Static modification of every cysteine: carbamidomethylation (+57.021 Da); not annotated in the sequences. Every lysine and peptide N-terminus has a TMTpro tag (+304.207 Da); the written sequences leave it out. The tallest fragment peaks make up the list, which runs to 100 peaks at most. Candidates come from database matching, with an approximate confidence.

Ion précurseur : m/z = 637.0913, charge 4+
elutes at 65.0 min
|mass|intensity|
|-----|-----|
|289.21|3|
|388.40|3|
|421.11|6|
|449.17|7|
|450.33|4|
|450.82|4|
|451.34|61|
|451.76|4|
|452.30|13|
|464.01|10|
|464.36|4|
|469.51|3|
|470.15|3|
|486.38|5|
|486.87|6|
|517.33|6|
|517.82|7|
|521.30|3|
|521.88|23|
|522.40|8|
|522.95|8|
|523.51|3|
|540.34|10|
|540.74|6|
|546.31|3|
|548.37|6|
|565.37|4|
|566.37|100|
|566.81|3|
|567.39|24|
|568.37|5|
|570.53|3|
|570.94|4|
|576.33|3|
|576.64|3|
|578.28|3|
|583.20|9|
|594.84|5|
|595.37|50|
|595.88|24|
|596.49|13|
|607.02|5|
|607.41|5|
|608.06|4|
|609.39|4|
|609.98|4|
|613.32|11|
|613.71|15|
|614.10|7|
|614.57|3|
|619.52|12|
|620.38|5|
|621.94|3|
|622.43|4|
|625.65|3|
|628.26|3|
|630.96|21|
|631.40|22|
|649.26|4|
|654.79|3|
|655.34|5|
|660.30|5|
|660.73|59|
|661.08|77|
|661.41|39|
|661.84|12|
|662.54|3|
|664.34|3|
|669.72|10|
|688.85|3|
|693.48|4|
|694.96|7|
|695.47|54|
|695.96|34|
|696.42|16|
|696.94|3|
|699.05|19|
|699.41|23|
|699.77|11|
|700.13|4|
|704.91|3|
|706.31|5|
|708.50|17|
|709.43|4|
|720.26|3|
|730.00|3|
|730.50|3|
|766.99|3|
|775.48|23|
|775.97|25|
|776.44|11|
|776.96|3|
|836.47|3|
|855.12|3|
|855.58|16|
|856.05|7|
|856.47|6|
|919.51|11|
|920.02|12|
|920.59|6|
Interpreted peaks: 451.34 = y1 | 566.37 = y2 | 708.50 = y4 | 836.47 = y5 | 521.88 = b4²⁺ | 595.37 = b5²⁺ | 630.96 = b6²⁺ | 695.47 = b7²⁺ | 775.48 = b8²⁺ | 855.58 = b9²⁺ | 919.51 = b10²⁺ | 709.43 = y4 13C
Peptide: YKAAFAECCQAADK
Certainty: firm
Chemical formula: C93[13C]21H180N22[15N]6O32S2 | Precursor mass error: +2.9 ppm | Share of listed intensity explained: 33% | Bond coverage: 9 of 13 | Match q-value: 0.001 | Measured neutral mass: 2544.336 Da

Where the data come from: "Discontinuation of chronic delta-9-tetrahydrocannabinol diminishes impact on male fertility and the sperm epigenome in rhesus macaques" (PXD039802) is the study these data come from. Organism(s): Macaca mulatta. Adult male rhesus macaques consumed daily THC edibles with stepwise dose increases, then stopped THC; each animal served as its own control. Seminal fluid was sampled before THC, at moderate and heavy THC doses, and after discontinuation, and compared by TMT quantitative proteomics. Recorded for this sample: run type: fraction series; material: seminal fluid; mixed conditions: pre-THC, moderate THC, heavy THC and post-discontinuation samples plus pooled reference. Digestion protease: trypsin. Instrument of acquisition: Orbitrap Fusion. MS2 resolution: low (0.5 m/z tolerance).